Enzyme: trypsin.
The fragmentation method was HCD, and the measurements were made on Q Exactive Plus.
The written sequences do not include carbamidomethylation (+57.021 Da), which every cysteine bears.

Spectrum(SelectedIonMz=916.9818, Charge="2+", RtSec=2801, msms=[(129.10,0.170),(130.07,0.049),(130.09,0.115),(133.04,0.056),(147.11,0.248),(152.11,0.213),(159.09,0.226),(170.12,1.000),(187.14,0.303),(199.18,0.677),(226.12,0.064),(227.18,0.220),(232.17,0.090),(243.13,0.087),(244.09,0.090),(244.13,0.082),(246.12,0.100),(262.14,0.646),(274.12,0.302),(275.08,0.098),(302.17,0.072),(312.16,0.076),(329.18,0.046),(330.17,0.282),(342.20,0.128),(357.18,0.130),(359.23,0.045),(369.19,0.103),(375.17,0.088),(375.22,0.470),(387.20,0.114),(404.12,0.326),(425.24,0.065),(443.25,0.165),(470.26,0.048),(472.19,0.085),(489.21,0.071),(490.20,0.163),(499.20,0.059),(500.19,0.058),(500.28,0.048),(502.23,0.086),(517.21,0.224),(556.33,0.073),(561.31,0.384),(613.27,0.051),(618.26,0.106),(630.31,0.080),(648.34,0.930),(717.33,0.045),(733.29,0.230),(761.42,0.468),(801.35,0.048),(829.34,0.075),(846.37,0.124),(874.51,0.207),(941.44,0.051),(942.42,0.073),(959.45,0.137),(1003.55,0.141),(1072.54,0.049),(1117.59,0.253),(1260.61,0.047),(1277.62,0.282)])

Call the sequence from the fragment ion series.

Precursor (2+) at m/z 916.9818: neutral mass 1831.949 Da.

y ions in order from the C-terminus, measured from water plus a proton (19.018):
y1 147.11: +128.09 = K
y2 262.14: +115.03 = D
y3 375.22: +113.08 = L/I
y4 561.31: +186.09 = W
y5 648.34: +87.03 = S
y6 761.42: +113.08 = L/I
y7 874.51: +113.09 = L/I
y8 1003.55: +129.04 = E
y9 1117.59: +114.04 = N
y10 1277.62: +160.03 = C(+57.02)
Gap between the last y ion and the whole peptide (MH+): 555.34 = an unresolved gap

Start at 1.007 (a proton) and follow the b series from the N-terminus:
b2 227.18: +226.17 = perhaps L/I + L/I
b3 342.20: +115.02 = D
b? 556.33: +214.13 = possibly L/I + T (order not shown)
b? 959.45: +403.12 = an unresolved gap
b? 1072.54: +113.09 = L/I

Together the steps give <gap 226.17>D<gap 214.13>CNELLSWLDK, with each open stretch written as its mass. Read L as L or I.

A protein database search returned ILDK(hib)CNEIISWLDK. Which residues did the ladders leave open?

- IL: calculated 226.168, observed 226.17
- K(hib): calculated 214.132, observed 214.13
The peptide's calculated mass is 1831.939 Da.

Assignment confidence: probable, 90%
Peak labels: y1 = 147.11; y2 = 262.14; y3 = 375.22; y4 = 561.31; y5 = 648.34; y6 = 761.42; y7 = 874.51; y8 = 1003.55; y9 = 1117.59; y10 = 1277.62; b2 = 227.18; b3 = 342.20; b4 = 556.33; b7 = 959.45; b8 = 1072.54; y1-H2O = 129.10; y1-NH3 = 130.09; y2-H2O = 244.13; y10-NH3 = 1260.61; y10-H2O²⁺ = 630.31; b7-H2O = 941.44; b7-NH3 = 942.42; a2 = 199.18; internal EI = 243.13; internal NE = 244.09; internal SW-CO = 246.12; internal SW = 274.12; internal CN = 275.08; internal DK(hib)-CO = 302.17; internal DK(hib) = 330.17; internal NEI = 357.18; internal ISW-H2O = 369.19; internal K(hib)C = 375.17; internal ISW = 387.20; internal CNE = 404.12; internal LDK(hib) = 443.25; internal NEII = 470.26; internal K(hib)CN = 489.21; internal DK(hib)C = 490.20; internal SWLD = 502.23; internal CNEI = 517.21; internal K(hib)CNE = 618.26; imm. C(cam) = 133.04; imm. W = 159.09